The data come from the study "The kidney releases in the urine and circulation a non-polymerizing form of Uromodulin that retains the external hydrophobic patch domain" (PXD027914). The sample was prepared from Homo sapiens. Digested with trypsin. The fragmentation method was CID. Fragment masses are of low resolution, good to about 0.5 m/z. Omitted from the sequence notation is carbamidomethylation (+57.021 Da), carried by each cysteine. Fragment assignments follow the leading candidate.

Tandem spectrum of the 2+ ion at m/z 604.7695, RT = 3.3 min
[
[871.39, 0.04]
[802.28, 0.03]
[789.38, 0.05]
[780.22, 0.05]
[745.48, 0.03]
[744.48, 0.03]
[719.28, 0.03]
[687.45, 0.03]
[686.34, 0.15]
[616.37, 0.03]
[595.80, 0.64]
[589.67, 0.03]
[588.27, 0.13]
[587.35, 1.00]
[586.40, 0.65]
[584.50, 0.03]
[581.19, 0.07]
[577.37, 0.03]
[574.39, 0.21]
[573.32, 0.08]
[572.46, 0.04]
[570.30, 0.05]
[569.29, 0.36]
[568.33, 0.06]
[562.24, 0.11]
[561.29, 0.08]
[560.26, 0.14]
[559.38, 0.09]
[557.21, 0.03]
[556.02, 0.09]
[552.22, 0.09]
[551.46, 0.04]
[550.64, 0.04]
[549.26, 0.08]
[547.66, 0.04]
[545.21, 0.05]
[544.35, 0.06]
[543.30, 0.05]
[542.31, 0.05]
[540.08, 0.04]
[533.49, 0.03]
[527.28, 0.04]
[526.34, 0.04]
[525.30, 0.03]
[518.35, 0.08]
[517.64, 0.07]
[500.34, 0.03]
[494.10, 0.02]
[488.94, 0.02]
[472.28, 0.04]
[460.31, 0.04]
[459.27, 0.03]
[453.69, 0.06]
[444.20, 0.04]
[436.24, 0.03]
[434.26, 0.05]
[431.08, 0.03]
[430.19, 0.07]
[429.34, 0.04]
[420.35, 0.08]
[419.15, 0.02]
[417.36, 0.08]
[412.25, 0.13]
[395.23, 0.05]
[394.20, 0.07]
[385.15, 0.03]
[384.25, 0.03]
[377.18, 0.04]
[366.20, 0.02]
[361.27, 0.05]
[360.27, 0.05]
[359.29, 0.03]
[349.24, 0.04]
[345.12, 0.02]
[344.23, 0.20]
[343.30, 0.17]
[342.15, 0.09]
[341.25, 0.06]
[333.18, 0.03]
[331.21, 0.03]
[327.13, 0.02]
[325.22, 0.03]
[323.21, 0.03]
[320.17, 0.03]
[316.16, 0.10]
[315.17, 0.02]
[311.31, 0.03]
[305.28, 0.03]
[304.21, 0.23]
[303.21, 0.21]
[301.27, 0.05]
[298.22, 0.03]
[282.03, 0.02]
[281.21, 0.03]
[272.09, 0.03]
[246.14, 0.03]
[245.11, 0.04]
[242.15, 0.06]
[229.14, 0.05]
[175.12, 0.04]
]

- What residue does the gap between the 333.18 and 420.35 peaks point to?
  gap=87.17; residue=serine (S); residue mass=87.03

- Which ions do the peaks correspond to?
  316.16 [y3-NH3], 320.17 [b3-H2O], 333.18 [y3], 377.18 [b4-H2O], 420.35 [y4], 549.26 [y5], 552.22 [y10-H2O²⁺], 595.80 [precursor-H2O²⁺], 686.34 [y6], 687.45 [y6 iso1], 789.38 [b7], 871.39 [y8]

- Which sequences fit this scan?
  SSYGQHESASR (99%)